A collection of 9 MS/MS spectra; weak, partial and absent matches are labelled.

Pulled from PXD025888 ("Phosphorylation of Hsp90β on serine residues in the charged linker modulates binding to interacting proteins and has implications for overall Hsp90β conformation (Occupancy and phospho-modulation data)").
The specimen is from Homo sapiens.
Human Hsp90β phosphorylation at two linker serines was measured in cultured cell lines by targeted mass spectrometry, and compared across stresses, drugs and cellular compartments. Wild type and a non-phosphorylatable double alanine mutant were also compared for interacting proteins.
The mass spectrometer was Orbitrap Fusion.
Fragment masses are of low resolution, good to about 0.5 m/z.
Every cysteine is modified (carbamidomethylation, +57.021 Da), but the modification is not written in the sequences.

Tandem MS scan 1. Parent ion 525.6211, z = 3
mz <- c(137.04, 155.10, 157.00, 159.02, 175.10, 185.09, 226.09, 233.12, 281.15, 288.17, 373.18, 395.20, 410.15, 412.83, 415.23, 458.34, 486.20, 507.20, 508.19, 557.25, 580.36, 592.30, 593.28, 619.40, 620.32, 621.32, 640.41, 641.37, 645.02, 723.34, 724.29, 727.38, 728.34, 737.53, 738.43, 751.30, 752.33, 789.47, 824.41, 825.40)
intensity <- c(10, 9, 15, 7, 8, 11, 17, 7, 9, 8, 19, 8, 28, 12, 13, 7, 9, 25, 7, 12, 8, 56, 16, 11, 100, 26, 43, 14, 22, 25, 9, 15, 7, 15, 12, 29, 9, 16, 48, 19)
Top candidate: NR[+10.0083]EPLMPSPQFIK[+8.0142]
How sure: 0.99
Source protein: Mitochondrial import receptor subunit TOM70 (TOMM70, O94826)
Taxon: Homo sapiens
Residues whose order the peaks leave open: N1-R2, P9-Q10, F11-I12
Fragment matches: 137.04 y1-H2O, 155.10 y1, 281.15 b2, 410.15 b3, 412.83 y7++, 415.23 y3, 507.20 b4, 508.19 b4 isotope, 592.30 a5, 620.32 b5, 621.32 b5 isotope, 640.41 y5, 641.37 y5 isotope, 727.38 y6, 728.34 y6 isotope, 751.30 b6, 752.33 b6 isotope, 824.41 y7, 825.40 y7 isotope

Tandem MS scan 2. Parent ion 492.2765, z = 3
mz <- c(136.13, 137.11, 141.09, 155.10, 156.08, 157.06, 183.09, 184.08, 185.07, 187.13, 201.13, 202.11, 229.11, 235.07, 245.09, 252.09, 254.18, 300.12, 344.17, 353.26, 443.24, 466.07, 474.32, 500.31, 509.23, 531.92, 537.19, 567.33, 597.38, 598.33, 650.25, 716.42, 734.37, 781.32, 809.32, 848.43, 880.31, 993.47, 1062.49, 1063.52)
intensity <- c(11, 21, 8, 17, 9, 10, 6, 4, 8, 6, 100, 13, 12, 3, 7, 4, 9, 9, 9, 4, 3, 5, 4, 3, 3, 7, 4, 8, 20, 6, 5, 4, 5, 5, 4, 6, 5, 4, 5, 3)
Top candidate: DILADVNHPFVVK[+8.0142]
How sure: 0.99
Source protein: Ribosomal protein S6 kinase alpha-1 (RPS6KA1, Q15418)
Taxon: Homo sapiens
Residues whose order the peaks leave open: D1-I2
Fragment matches: 137.11 y1-H2O, 155.10 y1, 201.13 a2, 229.11 b2, 254.18 y2, 353.26 y3, 474.32 y8++, 500.31 y4, 531.92 y9++, 567.33 y10++, 597.38 y5, 598.33 y5 isotope, 734.37 y6, 848.43 y7, 1062.49 y9, 1063.52 y9 isotope

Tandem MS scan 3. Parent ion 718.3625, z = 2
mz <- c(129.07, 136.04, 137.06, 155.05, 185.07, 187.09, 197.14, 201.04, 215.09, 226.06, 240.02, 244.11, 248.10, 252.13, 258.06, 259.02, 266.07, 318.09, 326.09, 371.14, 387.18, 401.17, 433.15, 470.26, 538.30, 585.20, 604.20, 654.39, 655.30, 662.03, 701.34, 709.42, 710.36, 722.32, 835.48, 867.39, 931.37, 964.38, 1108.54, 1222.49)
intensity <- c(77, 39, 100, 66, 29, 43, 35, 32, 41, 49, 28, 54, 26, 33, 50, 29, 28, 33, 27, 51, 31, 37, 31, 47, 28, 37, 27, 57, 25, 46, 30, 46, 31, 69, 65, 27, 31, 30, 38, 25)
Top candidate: LTEQELHDVSEK[+8.0142]
How sure: 0.99
Source protein: Centrosomal protein of 95 kDa (CEP95, Q96GE4)
Taxon: Homo sapiens
Residues whose order the peaks leave open: E3-Q4, S10-E11
Fragment matches: 137.06 y1-H2O, 155.05 y1, 187.09 a2, 197.14 b2-H2O, 215.09 b2, 266.07 y2-H2O, 326.09 b3-H2O, 371.14 y3, 470.26 y4, 585.20 y5, 662.03 y11++, 709.42 precursor-H2O++, 722.32 y6, 835.48 y7, 964.38 y8

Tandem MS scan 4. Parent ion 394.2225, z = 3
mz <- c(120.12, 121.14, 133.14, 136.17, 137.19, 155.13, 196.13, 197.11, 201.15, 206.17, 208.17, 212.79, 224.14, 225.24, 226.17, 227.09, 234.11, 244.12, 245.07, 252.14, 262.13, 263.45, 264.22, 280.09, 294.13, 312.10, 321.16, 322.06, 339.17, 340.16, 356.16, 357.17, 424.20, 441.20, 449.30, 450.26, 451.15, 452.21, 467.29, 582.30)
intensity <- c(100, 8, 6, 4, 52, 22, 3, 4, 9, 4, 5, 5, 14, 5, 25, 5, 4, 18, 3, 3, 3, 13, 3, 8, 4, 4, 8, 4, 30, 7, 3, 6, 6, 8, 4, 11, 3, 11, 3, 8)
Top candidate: SK[+8.0142]DIFDQLAK[+8.0142]
How sure: 0.99
Source protein: DNA replication licensing factor MCM3 (MCM3, P25205)
Taxon: Homo sapiens
Residues whose order the peaks leave open: S1-K2, D3-I4, Q7-L8
Fragment matches: 120.12 F immonium, 137.19 y1-H2O, 155.13 y1, 196.13 a2, 206.17 b2-H2O, 208.17 y2-H2O, 224.14 b2, 226.17 y2, 321.16 b3-H2O or y3-H2O, 339.17 b3 or y3, 449.30 y4-H2O, 450.26 y4-NH3, 451.15 y4-NH3 isotope, 452.21 b4, 467.29 y4, 582.30 y5

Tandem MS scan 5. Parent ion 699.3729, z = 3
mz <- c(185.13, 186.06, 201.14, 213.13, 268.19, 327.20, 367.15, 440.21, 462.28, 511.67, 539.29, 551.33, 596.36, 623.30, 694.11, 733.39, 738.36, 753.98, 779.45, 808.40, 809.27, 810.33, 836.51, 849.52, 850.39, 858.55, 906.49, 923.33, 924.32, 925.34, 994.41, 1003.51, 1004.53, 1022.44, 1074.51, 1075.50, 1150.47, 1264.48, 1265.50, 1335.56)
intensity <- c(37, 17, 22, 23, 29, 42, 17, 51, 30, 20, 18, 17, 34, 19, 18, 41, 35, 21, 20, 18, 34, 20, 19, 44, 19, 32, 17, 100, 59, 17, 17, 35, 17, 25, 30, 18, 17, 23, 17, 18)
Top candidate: IMR[+10.0083]PDDANVAGNVHGGTILK[+8.0142]
How sure: 0.99
Source protein: Cytosolic acyl coenzyme A thioester hydrolase (ACOT7, O00154)
Taxon: Homo sapiens
Residues whose order the peaks leave open: I1-D5, G16-T17, L19-K20
Fragment matches: 268.19 y2, 367.15 y7++, 462.28 b8++, 511.67 b9++, 539.29 y5, 596.36 y6, 623.30 b5, 733.39 y7, 738.36 b6, 779.45 b15++, 809.27 b7, 810.33 b7 isotope, 849.52 b17-H2O++, 858.55 b17++, 923.33 b8, 924.32 b8 isotope, 994.41 a9, 1003.51 y10, 1004.53 y10 isotope, 1022.44 b9, 1074.51 y11, 1150.47 b11, 1264.48 b12, 1265.50 b12 isotope

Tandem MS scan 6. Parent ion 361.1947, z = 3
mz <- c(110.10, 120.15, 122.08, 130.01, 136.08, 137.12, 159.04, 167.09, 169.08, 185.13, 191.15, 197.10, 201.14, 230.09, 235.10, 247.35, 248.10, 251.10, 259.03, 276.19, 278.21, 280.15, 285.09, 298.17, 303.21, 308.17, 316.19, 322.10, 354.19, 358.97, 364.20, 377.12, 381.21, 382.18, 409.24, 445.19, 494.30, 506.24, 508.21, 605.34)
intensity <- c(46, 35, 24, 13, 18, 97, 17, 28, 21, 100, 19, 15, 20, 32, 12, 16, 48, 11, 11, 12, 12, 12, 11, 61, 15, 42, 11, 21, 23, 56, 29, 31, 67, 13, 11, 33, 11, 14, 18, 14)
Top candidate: EK[+8.0142]EELM[+15.9949]LR[+10.0083]
How sure: 0.99
Source protein: Ezrin (EZR, P15311)
Taxon: Homo sapiens
Residues whose order the peaks leave open: E1-L5
Fragment matches: 167.09 y1-H2O, 185.13 y1, 248.10 b2-H2O, 280.15 y2-H2O or y4++, 298.17 y2, 377.12 b3-H2O, 445.19 y3, 506.24 b4-H2O

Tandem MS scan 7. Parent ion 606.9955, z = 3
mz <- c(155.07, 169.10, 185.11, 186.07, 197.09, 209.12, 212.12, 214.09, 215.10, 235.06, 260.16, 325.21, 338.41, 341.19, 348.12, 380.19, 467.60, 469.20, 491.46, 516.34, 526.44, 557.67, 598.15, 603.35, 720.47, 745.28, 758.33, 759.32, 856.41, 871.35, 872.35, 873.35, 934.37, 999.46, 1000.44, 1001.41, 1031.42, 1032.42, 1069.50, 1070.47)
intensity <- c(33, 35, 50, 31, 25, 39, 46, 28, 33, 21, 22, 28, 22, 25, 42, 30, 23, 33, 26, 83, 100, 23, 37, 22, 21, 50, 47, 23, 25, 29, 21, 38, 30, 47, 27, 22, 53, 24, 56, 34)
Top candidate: LEHAYK[+8.0142]PVQFEGSLGK[+8.0142]
How sure: 0.99
Source protein: Protein PAT1 homolog 1 (PATL1, Q86TB9)
Taxon: Homo sapiens
Residues whose order the peaks leave open: L1-H3, A4-Y5, P7-V8, G12-S13
Fragment matches: 155.07 y1, 212.12 y2, 215.10 a2, 235.06 y5++, 325.21 y3, 380.19 b3, 469.20 y5, 526.44 y14+++ or y10-H2O++, 598.15 y6, 603.35 y11++, 720.47 y13++, 745.28 y7, 856.41 y8-NH3, 873.35 y8, 1069.50 y10, 1070.47 y10 isotope

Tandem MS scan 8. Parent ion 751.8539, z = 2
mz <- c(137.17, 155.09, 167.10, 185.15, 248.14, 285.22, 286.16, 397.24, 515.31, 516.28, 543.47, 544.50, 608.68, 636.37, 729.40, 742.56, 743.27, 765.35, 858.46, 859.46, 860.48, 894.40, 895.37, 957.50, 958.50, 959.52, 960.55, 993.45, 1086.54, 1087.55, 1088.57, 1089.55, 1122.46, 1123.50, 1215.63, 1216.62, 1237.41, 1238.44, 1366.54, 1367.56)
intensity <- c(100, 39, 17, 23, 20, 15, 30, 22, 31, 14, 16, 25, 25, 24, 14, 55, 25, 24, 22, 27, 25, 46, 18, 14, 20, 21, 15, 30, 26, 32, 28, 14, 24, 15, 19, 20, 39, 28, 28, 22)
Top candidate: K[+8.0142]EDEVEEWQHR[+10.0083]
How sure: 0.99
Source protein: Ezrin (EZR, P15311)
Taxon: Homo sapiens
Residues whose order the peaks leave open: W8-H10
Fragment matches: 167.10 y1-H2O, 185.15 y1, 248.14 b2-H2O, 636.37 y4, 742.56 precursor-H2O++, 765.35 y5, 894.40 y6, 895.37 y6 isotope, 993.45 y7, 1122.46 y8, 1123.50 y8 isotope, 1237.41 y9, 1238.44 y9 isotope, 1366.54 y10, 1367.56 y10 isotope

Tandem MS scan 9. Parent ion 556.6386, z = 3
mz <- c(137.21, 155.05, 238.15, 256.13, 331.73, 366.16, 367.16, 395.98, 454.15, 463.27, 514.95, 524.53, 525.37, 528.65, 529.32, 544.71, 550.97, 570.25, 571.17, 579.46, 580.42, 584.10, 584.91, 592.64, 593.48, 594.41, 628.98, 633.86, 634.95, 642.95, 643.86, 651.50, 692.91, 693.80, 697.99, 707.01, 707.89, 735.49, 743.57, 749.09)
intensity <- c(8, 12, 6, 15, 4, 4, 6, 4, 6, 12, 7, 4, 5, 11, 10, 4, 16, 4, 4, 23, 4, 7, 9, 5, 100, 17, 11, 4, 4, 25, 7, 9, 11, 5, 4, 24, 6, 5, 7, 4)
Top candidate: unassigned